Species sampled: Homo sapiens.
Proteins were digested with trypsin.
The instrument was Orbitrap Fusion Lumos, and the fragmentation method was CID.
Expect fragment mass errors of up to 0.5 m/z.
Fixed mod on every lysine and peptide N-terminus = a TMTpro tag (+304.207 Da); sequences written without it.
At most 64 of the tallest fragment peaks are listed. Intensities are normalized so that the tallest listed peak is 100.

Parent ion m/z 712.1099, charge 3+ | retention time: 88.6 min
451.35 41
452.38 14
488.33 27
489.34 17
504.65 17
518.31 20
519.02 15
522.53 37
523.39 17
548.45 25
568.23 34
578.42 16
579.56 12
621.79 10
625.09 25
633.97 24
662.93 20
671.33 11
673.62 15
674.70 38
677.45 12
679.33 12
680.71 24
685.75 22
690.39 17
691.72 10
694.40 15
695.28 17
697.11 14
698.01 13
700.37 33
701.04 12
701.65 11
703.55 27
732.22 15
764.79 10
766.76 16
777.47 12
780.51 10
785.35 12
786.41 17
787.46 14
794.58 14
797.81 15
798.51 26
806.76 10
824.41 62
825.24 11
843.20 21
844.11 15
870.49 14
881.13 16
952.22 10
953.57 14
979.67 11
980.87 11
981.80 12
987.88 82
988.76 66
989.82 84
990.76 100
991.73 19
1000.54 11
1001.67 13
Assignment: KQGLVNVALDILSR
Certainty: strong
Mods: only the fixed ones
Theoretical neutral mass: 2133.3131 Da
Precursor mass error: -2.4 ppm
Share of listed intensity explained: 15%
Cleavages seen: 5 of 13
Taxon: Homo sapiens
Fragment ions: 824.41 = b(10)++, 674.70 = b(7)++, 568.23 = b(5)++, 488.33 = y(4), 625.09 = b(6)++, 766.76 = b(9)++, 1000.54 = y(9)